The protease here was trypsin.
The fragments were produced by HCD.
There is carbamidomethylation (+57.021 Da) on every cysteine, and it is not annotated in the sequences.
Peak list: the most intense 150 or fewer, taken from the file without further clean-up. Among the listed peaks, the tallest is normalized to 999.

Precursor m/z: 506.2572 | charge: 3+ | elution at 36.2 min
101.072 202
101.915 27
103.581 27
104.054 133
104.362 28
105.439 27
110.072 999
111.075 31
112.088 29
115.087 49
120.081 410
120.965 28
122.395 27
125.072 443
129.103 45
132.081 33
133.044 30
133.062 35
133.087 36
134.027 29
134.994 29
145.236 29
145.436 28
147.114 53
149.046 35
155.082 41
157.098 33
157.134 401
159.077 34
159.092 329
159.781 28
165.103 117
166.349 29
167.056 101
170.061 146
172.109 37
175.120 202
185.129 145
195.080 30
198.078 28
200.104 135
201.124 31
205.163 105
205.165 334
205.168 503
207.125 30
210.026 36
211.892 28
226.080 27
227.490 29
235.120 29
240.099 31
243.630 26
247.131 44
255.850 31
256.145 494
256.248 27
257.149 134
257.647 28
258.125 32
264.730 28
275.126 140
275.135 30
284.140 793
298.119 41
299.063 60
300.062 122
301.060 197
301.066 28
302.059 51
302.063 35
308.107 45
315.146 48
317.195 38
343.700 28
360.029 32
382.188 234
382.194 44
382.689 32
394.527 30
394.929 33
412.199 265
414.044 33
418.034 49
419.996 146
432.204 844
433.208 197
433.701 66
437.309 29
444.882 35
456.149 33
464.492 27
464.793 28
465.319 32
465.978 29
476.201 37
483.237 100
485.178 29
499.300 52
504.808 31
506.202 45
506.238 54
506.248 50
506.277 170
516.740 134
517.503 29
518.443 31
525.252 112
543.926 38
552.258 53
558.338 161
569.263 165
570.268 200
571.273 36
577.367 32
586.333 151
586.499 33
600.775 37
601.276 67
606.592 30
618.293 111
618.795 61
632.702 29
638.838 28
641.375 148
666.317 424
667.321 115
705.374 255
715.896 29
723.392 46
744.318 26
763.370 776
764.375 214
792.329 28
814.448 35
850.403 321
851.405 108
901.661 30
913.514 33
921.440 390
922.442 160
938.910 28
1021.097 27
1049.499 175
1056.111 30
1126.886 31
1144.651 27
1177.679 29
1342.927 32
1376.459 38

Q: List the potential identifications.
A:
#1 LAPWQASPPHPCR, probability 0.99

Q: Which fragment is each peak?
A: immonium Q (101.072); immonium H (110.072); immonium H+i (111.075); immonium R-NH3 (112.088); immonium C(cam) (133.044); a2 (157.134); AS internal (159.077); immonium W (159.092); QA-CO internal (172.109); y1 (175.120); b2 (185.129); QA internal (200.104); PH-CO internal (207.125); PH internal (235.120); PW-CO internal (256.145); PW-CO internal+i (257.149); PW internal (284.140); WQ internal (315.146); y6(2+) (382.188); y6(2+)+i (382.689); PWQ internal (412.199); y3 (432.204); y3+i (433.208); y11(3+) (444.882); APWQ internal (483.237); y9-NH3(2+) (516.740); y9(2+) (525.252); y4 (569.263); PWQAS internal (570.268); PWQAS internal+i (571.273); y10(2+) (618.293); y10(2+)+i (618.795); y5 (666.317); PWQASP internal (667.321); y6 (763.370); y6+i (764.375); y7 (850.403); y7+i (851.405); y8 (921.440); y8+i (922.442); y9 (1049.499)